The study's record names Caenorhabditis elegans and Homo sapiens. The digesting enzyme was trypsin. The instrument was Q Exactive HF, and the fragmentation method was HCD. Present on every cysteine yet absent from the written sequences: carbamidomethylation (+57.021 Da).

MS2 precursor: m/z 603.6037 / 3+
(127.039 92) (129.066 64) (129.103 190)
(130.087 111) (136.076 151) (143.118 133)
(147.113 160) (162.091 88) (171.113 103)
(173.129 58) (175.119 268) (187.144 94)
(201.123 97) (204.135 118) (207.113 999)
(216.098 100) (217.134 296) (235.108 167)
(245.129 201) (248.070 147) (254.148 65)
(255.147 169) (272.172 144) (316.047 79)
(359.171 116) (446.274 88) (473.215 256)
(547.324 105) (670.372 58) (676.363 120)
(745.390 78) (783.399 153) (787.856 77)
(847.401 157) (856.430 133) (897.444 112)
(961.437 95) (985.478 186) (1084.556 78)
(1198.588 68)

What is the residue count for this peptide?
Its length is 15 residues.

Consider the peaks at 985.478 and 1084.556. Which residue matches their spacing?
gap=99.078; residue=valine (V); residue mass=99.068

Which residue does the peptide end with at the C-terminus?
That is lysine (K).

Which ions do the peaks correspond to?
147.113 is y1, 204.135 is y2, 670.372 is y5, 856.430 is y7, 985.478 is y8, 1084.556 is y9, 1198.588 is y10, 787.856 is y13++, 235.108 is b2, 129.103 is y1-H2O, 130.087 is y1-NH3, 207.113 is a2, 136.076 is imm(Y)

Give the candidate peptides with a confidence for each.
1. SFSCENVEADRFYGK, 99%

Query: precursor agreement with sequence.
Taking 603.6018 as the calculated m/z, the error equals +3.2 ppm.

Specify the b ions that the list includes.
b2.

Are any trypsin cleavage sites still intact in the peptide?
1; cleavage was missed after R11.

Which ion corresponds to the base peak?
That peak, m/z 207.113, is a2: the first 2 residues (SF), charge 1+, minus CO.